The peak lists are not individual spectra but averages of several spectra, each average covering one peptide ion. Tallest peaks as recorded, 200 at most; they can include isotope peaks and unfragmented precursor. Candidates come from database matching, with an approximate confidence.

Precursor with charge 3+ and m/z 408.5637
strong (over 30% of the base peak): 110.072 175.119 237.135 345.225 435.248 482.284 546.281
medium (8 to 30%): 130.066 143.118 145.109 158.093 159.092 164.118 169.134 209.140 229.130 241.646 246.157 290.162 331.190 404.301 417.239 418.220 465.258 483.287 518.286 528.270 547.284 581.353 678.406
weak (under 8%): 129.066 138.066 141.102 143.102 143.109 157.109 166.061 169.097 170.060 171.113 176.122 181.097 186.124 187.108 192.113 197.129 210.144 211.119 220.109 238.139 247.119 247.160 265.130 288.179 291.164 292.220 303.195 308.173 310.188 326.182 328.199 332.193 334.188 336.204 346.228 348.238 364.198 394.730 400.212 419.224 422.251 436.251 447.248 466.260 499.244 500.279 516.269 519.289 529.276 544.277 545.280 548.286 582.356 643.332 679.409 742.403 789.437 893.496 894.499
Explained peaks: 482.28 y4; 110.07 imm H; 546.28 b3; 345.23 y3; 175.12 y1; 237.14 internal-VH; 209.14 internal-VH-28; 145.11 whole tag; 483.29 y4 iso1; 528.27 b3-18; 678.41 y6; 241.65 y4^2; 246.16 y2; 547.28 b3 iso1; 518.29 a3; 331.19 b1; 581.35 y5; 158.09 y1-17; 169.13 internal-PV-28; 465.26 y4-17; 229.13 y2-17; 159.09 imm W; 418.22 b2; 143.12 internal-VA-28; 679.41 y6 iso1; 346.23 y3 iso1; 742.40 b5; 529.28 b3-18 iso1; 519.29 a3 iso1; 400.21 b2-18; 328.20 y3-17; 582.36 y5 iso1; 447.25 y8^2; 171.11 internal-VA; 197.13 internal-PV; 238.14 internal-VH iso1; 548.29 b3 iso2; 643.33 b4; 336.20 internal-VHV; 332.19 b1 iso1; 334.19 internal-PVH; 893.50 y8; 210.14 internal-VH-28 iso1; 308.17 internal-HVA; 466.26 y4-17 iso1; 303.20 a1; 176.12 y1 iso1; 157.11 y1-18; 419.22 b2 iso1; 789.44 y7-17; 247.16 y2 iso1; 894.50 y8 iso1
Proposed sequence: [iTRAQ4plex]-WSQPVHVAR
Assignment confidence: very strong, 99%
Modified residues: an iTRAQ 4-plex tag on the N-terminus
Chemical formula: C53[13C]3H86N17[15N]O13
Monoisotopic mass: 1222.6693 Da
Intensity explained: 81%
Bonds covered: 8 of 8
Stretches of unproven order: none

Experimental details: Derived from Plasmodium falciparum. How were the ions fragmented? By HCD.